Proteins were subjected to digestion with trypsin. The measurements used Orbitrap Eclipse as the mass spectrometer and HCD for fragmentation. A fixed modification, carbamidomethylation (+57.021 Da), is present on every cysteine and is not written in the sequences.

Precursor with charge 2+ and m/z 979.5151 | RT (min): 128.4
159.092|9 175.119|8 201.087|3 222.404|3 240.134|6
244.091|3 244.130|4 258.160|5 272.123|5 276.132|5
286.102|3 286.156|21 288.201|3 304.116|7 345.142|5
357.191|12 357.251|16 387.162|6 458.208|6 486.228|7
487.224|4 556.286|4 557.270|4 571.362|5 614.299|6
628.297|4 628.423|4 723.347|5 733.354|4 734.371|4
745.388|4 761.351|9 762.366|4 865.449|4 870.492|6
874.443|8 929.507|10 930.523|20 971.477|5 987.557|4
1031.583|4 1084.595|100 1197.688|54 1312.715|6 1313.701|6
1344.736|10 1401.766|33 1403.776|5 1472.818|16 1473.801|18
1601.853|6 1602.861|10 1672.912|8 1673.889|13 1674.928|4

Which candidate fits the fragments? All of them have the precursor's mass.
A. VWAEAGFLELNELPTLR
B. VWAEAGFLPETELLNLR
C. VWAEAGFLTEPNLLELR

Pick B, VWAEAGFLPETELLNLR. Ion matches (b and y): 16 for A, 18 for B and 16 for C.

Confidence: confident
Peaks accounted for:
ion	m/z
y1	175.119
y2	288.201
y5	628.423
y8	987.557
y9	1084.595
y10	1197.688
y11	1344.736
y12	1401.766
y13	1472.818
y14	1601.853
y15	1672.912
b2	286.156
b3	357.191
b4	486.228
b5	557.270
b6	614.299
b7	761.351
b8	874.443
a2	258.160
internal AE	201.087
internal AEA	272.123
internal AGF	276.132
immonium W	159.092
y14 iso1	1602.861